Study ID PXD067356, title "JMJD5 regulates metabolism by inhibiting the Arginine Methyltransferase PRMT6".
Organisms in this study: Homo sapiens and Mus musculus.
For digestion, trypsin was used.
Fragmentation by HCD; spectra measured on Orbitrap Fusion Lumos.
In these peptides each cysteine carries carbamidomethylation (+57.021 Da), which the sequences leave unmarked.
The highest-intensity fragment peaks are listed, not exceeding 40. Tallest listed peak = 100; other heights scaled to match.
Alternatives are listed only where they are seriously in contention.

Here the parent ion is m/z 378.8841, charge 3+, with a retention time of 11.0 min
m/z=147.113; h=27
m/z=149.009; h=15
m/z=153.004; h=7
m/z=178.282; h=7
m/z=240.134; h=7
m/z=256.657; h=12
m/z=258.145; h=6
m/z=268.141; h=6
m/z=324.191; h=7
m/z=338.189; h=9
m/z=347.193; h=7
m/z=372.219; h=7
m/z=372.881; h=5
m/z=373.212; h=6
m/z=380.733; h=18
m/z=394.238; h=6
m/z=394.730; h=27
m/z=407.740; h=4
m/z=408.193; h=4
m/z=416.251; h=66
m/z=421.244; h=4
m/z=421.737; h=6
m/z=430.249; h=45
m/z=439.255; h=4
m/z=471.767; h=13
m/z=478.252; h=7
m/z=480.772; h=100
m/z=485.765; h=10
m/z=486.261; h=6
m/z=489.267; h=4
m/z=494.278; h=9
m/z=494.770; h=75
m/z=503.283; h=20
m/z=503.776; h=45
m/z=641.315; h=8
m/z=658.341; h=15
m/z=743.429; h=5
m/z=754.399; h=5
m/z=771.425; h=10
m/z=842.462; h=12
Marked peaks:
- y1, 147.113
- y3, 347.193
- b4^2+, 256.657
- b5^2+, 338.189
- b6^2+, 394.730
- b7^2+, 430.249
- b8^2+, 494.770
- y2-18, 258.145
- b2-17, 268.141
- b5-17, 658.341
- b6-17, 771.425
- b7-17, 842.462
- b7-18^2+, 421.244
- b7-17^2+, 421.737
- b8-18^2+, 485.765
- b8-17^2+, 486.261
- prec-18^3+, 372.881
- prec-17^3+, 373.212
Proposed sequence: QRARYLAEK
Confidence: 0.99
PTMs: none | Molecular formula: C49H83N17O14 | Monoisotopic mass: 1133.6305 Da | Precursor mass error: -0.1 ppm | Share of listed intensity explained: 44% | Bond coverage: 5 of 8 | Protein: Elongation factor 2 (EEF2, P13639) | Position in protein: 630-638 | Protein's organism: Homo sapiens | Observed mass: 1133.630 Da | Order not fixed by the main ion series: Q1-R4